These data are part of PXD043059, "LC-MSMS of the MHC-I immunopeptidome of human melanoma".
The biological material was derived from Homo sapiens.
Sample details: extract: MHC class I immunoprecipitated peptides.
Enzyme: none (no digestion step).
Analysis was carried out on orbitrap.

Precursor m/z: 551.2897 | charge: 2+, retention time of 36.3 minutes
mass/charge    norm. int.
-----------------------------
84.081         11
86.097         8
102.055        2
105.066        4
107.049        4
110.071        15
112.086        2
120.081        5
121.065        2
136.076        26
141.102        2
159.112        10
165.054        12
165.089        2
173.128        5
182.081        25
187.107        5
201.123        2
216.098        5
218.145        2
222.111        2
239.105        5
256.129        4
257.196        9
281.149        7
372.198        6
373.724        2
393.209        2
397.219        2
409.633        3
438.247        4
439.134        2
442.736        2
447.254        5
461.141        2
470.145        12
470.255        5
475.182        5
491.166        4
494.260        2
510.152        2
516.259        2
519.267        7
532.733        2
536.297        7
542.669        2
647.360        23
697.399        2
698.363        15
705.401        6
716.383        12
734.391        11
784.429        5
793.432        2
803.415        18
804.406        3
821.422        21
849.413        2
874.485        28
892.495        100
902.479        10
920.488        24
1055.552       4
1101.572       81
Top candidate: SQRFKSSVY, probability 99%
Modifications: none
Theoretical neutral mass: 1100.5615 Da
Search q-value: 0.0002
Order not fixed by the main ion series: S1-Q2
Identified fragments: Imm-K-NH3 at 84.081, Imm-R-NH3 at 112.086, Imm-F at 120.081, Imm-Y at 136.076, y1 at 182.081, b2 at 216.098, y2 at 281.149, b3 at 372.198, b4 at 519.267, b5 at 647.360, b6-H2O at 716.383, b6 at 734.391, a7 at 793.432, b7-H2O at 803.415, b7-NH3 at 804.406, b7 at 821.422, a8 at 892.495, b8-H2O at 902.479, b8 at 920.488